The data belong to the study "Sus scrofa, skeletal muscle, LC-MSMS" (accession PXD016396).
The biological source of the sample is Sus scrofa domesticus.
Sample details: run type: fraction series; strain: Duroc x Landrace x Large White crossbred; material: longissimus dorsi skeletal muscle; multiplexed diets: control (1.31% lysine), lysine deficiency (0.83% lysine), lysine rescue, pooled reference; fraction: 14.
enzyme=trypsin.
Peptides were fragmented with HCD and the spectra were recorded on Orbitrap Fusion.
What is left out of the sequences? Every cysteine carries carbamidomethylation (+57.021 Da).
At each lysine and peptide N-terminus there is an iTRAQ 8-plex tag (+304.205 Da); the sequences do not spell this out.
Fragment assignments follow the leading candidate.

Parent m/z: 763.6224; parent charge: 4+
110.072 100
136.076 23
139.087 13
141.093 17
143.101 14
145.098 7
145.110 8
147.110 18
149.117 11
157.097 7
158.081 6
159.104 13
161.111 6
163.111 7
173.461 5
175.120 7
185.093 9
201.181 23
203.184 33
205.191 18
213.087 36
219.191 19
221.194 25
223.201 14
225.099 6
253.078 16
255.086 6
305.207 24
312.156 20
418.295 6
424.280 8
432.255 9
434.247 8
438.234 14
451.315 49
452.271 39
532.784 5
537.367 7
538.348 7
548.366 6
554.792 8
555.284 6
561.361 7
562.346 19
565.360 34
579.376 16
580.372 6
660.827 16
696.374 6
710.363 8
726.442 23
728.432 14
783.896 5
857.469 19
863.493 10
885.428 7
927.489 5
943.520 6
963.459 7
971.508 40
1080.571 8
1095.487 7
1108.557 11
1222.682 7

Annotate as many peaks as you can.
110.072 = immonium H, 136.076 = immonium Y, 185.093 = int(PD-CO), 213.087 = int(PD), 312.156 = int(PDV), 424.280 = a1, 432.255 = y4++, 451.315 = y1, 537.367 = a2, 554.792 = b6++, 555.284 = y6++, 561.361 = y2-H2O, 562.346 = y2-NH3, 565.360 = b2, 579.376 = y2, 660.827 = b8++, 710.363 = b9++, 726.442 = y3, 728.432 = b3, 783.896 = b10++, 857.469 = b4, 863.493 = y4, 943.520 = a5, 963.459 = b14-NH3++, 971.508 = b5, 1080.571 = a6, 1108.557 = b6

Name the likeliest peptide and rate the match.
FIYENHPDVFSDSSMDHFQK (99%)

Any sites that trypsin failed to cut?
The peptide contains none.

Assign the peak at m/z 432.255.
The ion y4++ accounts for m/z 432.255: the last 4 residues (HFQK), charge 2+.

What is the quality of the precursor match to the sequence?
The expected m/z is 763.6246, making the error -2.9 ppm.